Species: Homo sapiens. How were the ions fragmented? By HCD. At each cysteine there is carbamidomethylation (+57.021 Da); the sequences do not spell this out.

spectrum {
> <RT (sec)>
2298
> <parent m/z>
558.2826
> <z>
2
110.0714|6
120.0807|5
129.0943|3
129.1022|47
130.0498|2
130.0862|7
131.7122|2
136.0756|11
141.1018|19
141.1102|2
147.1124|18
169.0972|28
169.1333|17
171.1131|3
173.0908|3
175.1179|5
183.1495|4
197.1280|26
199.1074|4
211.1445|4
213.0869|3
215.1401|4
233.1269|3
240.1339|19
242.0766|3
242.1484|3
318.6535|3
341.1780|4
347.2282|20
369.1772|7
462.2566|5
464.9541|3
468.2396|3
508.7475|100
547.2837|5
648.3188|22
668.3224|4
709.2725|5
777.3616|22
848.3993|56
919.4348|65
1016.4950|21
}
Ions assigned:
147.11 y1
347.23 y3
462.26 y4
648.32 y6
777.36 y7
848.40 y8
919.43 y9
1016.50 y10
508.75 y10^2
197.13 b2
468.24 b5
129.10 y1-H2O
130.09 y1-NH3
169.13 a2
141.10 int. PA-CO
169.10 int. PA
240.13 int. PAA
369.18 int. PAAE
Matches:
- VPAAEGEDSLK [99%]
Explained intensity: 84%; Cleavages seen: 8 of 10; Protein's organism: Homo sapiens; Measured neutral mass: 1114.551 Da; Stretches of unproven order: G6-E7, S9-L10